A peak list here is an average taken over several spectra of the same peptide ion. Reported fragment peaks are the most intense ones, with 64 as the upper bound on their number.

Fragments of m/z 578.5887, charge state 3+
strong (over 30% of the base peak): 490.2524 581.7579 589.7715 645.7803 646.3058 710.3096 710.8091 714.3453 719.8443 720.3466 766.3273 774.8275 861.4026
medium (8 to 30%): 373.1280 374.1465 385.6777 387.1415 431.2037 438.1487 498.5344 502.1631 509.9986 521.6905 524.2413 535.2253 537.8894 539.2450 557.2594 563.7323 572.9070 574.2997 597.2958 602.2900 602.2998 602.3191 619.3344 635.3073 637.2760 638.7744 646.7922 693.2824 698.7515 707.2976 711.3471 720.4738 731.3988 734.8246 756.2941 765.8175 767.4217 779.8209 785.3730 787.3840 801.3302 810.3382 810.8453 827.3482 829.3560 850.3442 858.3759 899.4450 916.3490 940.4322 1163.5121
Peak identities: y4 at 490.2524, y6 at 714.3453, y7 at 861.4026, y7^2 at 431.2037, y8^2 at 524.2413, y9^2 at 581.7579, y10^2 at 645.7803, y11^2 at 710.3096, y12^2 at 774.8275, y13^2 at 810.3382, y10-17^2 at 637.2760, y12-18^2 at 765.8175, y12-17^2 at 766.3273, y13-18^2 at 801.3302, parent-17^3 at 572.9070, internal-EQD at 373.1280, internal-EEQ at 387.1415, internal-EEQD at 502.1631, y11^2 iso1 at 710.8091, y13^2 iso1 at 810.8453
Putative IDs:
#1 NAEEQDWFHSLSDR (secure, 99%)
Formula: C74H104N22O27; Matched intensity: 42%; Stretches of unproven order: H9-S10, L11-R14

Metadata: The sample analysed here came from Zea mays. Fragmentation = CID.